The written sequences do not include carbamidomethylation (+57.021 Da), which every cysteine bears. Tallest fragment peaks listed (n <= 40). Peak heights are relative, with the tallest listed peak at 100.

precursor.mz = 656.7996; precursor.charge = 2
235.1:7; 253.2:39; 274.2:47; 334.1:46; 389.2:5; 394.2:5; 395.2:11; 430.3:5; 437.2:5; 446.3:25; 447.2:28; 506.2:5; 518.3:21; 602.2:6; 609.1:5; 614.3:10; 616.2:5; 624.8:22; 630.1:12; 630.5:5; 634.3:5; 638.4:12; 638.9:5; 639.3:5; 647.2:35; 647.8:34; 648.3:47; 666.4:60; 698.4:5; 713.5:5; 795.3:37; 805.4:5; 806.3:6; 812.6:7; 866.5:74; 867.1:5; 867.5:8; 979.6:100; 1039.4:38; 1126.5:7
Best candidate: WM[Oxidation]IAEGYGDVR
Reliability: almost certain
Not ruled out: none in contention
Modified residues: oxidation on M2
Elemental formula: C58H85N15O18S
Calculated monoisotopic mass: 1311.5918 Da
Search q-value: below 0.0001
Protein match: Aconitate hydratase B (AB1Y20_016560, A0AB34IB11)
Measured neutral mass: 1311.585 Da
Order not fixed by the main ion series: G6-Y7, V10-R11
Peak labels: {"y2": 274.2, "b2": 334.1, "y3": 389.2, "y4": 446.3, "b3": 447.2, "b4": 518.3, "b5": 647.2, "parent-H2O++": 648.3, "y6": 666.4, "y7": 795.3, "y8": 866.5, "y9": 979.6, "b9": 1039.4, "y10": 1126.5}

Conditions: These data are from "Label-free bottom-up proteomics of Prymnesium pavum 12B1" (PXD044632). Sample organism: Prymnesium parvum. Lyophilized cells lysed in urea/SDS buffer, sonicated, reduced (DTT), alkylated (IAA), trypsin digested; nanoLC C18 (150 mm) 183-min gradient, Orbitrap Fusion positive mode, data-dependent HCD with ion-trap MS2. Conditions of this sample: strain: 12B1; material: lyophilized cell pellet; extract: tryptic peptides (urea/SDS lysate). Peptides were produced with trypsin as the protease. Spectra were acquired by CID fragmentation; the instrument was Orbitrap Fusion. Low-resolution MS/MS; allow 0.5 m/z on fragment masses.